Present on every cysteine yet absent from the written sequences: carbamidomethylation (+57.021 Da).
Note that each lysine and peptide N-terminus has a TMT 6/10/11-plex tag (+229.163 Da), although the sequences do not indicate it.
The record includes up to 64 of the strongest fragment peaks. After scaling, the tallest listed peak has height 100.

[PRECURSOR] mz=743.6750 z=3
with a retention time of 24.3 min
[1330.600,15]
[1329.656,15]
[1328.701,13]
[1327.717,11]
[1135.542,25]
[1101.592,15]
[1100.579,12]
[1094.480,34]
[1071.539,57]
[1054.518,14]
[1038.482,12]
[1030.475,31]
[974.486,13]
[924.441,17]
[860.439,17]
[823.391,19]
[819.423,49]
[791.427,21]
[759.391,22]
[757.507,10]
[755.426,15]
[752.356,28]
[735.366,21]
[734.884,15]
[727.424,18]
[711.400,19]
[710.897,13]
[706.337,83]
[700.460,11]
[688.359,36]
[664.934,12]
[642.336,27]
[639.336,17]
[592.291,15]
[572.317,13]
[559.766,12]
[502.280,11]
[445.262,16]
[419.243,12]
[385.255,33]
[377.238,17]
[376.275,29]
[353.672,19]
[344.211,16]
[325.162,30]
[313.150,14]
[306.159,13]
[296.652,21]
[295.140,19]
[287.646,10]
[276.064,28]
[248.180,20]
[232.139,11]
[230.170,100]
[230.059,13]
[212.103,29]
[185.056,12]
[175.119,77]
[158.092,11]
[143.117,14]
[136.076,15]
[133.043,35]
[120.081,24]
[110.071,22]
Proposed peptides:
1. NTM[+15.9949]GGICDPNTAWM[+15.9949]LMR (confidence 98%)
Mods: oxidation on M3 and oxidation on M14 | Explained intensity: 58% | Backbone bonds with an ion: 13 of 16 | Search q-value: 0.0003 | Measured neutral mass: 2228.003 Da
Identified fragments: {"y1": 175.12, "y2": 306.16, "y3": 419.24, "y5": 752.36, "y6": 823.39, "y7": 924.44, "y8": 1038.48, "y9": 1135.54, "b1": 344.21, "b2": 445.26, "b3": 592.29, "b5": 706.34, "b6": 819.42, "b8": 1094.48, "y1-NH3": 158.09, "y4-CH4SO": 502.28, "y5-CH4SO": 688.36, "y6-CH4SO": 759.39, "y7-CH4SO": 860.44, "y8-CH4SO": 974.49, "y9-CH4SO": 1071.54, "b5-CH4SO": 642.34, "b6-CH4SO": 755.43, "b8-CH4SO": 1030.48, "a6": 791.43, "internal PNT-H2O": 295.14, "internal PNT": 313.15, "C(cam) immonium": 133.04, "whole tag": 230.17}

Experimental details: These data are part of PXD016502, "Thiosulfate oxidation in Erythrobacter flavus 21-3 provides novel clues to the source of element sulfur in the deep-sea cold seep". Sample organism: Qipengyuania flava. The sample: strain: 21-3; genome: CP032228; material: cells; genotype: wild type; medium: 2216E marine broth in artificial seawater. Peptides were generated by digestion with trypsin. Instrument = Q Exactive Plus; fragmentation = HCD.